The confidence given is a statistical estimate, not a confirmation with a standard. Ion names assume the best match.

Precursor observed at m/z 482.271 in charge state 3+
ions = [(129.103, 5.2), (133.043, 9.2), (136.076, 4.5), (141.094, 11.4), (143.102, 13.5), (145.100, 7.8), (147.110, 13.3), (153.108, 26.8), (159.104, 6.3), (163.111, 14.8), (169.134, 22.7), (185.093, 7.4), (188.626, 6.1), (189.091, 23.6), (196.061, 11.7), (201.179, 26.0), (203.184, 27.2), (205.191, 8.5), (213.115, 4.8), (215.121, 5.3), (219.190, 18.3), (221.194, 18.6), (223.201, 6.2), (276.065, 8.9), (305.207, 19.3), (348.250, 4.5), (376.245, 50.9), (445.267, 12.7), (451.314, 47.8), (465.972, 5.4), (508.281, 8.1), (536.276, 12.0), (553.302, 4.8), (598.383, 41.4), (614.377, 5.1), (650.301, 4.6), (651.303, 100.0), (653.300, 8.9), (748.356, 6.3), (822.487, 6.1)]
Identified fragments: 451.314 (y1+ +K[iTRAQ8plex]), 598.383 (y2+ +F), 376.245 (b1+ +[iTRAQ8plex]-A), 536.276 (b2+ +C[Carbamidomethyl]), 651.303 (b3+ +D), 748.356 (b4+ +P), 348.250 (a1+), 508.281 (a2+), 276.065 (int. C[Carbamidomethyl]D), 133.043 (imm. C(cam))
Peptide: [iTRAQ8plex]-AC[Carbamidomethyl]DPVFK[iTRAQ8plex]
Confidence: 99%
PTMs: an iTRAQ 8-plex tag on the N-terminus, carbamidomethylation on C2 and an iTRAQ 8-plex tag on K7; Molecular formula: C51[13C]14H105N15[15N]2O17S; Monoisotopic mass: 1443.8005 Da; Share of listed intensity explained: 45%; Backbone bonds with an ion: 6 of 6; Stretches of unproven order: none

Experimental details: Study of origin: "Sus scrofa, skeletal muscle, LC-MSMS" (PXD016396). The origin of the sample is Sus scrofa domesticus. Experimental condition: run type: fraction series; strain: Duroc x Landrace x Large White crossbred; material: longissimus dorsi skeletal muscle; multiplexed diets: control (1.31% lysine), lysine deficiency (0.83% lysine), lysine rescue, pooled reference; fraction: 10. Protein cleavage by trypsin. Mass spectrometer Orbitrap Fusion, fragmentation HCD.